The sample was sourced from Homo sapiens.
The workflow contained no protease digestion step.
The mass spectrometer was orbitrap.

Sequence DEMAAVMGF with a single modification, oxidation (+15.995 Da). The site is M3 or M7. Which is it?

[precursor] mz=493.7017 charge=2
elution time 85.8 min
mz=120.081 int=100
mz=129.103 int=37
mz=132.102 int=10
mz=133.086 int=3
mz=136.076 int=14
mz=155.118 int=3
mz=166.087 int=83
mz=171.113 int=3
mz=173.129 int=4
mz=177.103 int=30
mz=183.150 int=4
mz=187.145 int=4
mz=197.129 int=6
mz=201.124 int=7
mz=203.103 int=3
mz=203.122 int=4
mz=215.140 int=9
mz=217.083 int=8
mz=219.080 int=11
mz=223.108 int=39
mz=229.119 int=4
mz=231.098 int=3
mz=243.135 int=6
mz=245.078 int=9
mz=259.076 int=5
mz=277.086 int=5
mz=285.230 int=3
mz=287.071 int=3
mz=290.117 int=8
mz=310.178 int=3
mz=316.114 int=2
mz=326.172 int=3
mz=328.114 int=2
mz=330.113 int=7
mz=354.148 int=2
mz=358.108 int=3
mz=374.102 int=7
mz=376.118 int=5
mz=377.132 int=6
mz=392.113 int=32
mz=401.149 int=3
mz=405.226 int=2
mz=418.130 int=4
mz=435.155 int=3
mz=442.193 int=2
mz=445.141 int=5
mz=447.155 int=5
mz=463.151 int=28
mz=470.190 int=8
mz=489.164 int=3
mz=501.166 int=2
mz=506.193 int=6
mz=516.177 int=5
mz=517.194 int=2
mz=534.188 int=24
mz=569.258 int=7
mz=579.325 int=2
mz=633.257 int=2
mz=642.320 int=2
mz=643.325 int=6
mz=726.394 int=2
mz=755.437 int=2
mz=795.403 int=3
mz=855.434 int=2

Localized to M3: DEM(+15.99)AAVMGF. The assignment to M3 agrees with b3 at 392.113, b4 at 463.151 and b5 at 534.188, while the assignment to M7 does not.

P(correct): 99%
Assignments: y1 at 166.087; y2 at 223.108; y3 at 354.148; b2 at 245.078; b3 at 392.113; b4 at 463.151; b5 at 534.188; b6 at 633.257; b3-64 at 328.114; b3-18 at 374.102; b4-18 at 445.141; b5-64 at 470.190; b5-18 at 516.177; b6-64 at 569.258; a2 at 217.083; a4 at 435.155; a5 at 506.193; AV internal at 171.113; M(+15.99)A internal at 219.080; EM(+15.99)-18 internal at 259.076; EM(+15.99) internal at 277.086; M(+15.99)AA internal at 290.117; imm(F) at 120.081